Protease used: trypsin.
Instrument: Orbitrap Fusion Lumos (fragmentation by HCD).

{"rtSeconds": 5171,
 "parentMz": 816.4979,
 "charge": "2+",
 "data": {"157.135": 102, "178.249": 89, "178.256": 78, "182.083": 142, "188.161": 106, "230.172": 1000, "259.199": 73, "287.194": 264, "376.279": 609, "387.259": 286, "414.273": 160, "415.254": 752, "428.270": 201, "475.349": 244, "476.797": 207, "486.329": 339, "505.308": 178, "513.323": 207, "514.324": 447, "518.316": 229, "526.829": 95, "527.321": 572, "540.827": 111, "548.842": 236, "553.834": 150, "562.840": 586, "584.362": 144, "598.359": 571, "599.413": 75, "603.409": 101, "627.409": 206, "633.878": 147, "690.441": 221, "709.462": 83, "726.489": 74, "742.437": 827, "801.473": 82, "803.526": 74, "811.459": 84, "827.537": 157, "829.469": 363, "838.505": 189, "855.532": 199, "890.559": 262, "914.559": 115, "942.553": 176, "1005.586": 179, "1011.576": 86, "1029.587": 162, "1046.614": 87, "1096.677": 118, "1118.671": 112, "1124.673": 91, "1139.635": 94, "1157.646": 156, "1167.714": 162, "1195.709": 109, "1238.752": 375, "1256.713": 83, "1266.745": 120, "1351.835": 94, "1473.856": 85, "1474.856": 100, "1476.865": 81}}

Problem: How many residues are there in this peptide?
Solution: 11 residues in total.

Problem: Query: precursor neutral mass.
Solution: 1630.981 Da, the result of (m/z minus 1.00728) times 2.

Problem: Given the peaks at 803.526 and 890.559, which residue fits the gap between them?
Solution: Between the peaks lies a gap of 87.033, matching serine (S), for which the residue mass is 87.032.

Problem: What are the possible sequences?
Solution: (+229.16)-GQVIDSLSQVK(+229.16)
ID confidence: very strong

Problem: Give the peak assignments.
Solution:
230.17 → tag ion
259.20 → a1
287.19 → b1
376.28 → y1
387.26 → a2
415.25 → b2
475.35 → y2
486.33 → a3
514.32 → b3
599.41 → a4
603.41 → y3
627.41 → b4
690.44 → y4
742.44 → b5
801.47 → a6
803.53 → y5
811.46 → b6-H2O
829.47 → b6
890.56 → y6
914.56 → a7
942.55 → b7
1005.59 → y7
1011.58 → b8-H2O
1029.59 → b8
1118.67 → y8
1139.64 → b9-H2O
1157.65 → b9
1256.71 → b10

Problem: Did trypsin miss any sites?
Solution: There are none.